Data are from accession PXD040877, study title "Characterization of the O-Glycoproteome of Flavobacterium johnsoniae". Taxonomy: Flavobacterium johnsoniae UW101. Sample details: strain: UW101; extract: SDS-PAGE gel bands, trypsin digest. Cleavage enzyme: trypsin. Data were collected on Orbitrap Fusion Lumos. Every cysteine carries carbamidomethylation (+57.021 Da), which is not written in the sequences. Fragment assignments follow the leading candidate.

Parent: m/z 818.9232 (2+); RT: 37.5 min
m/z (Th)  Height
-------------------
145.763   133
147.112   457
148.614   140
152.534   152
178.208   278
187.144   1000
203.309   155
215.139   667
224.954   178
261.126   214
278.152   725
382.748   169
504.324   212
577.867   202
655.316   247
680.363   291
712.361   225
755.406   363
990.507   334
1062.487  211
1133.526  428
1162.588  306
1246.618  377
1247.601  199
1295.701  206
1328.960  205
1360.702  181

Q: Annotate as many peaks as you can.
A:
147.112: y1 +K
278.152: y2 +M
504.324: y4 +LL
990.507: y8
1162.588: y10 +AT
655.316: y11²⁺ +M(ox)
215.139: b2 +TI
1062.487: b9
1133.526: b10 +A
1246.618: b11 +L
261.126: y2-NH3
1295.701: b12-CH4SO
187.144: a2

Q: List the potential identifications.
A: TIIM(ox)ATHDYALLMK
P(correct): 99%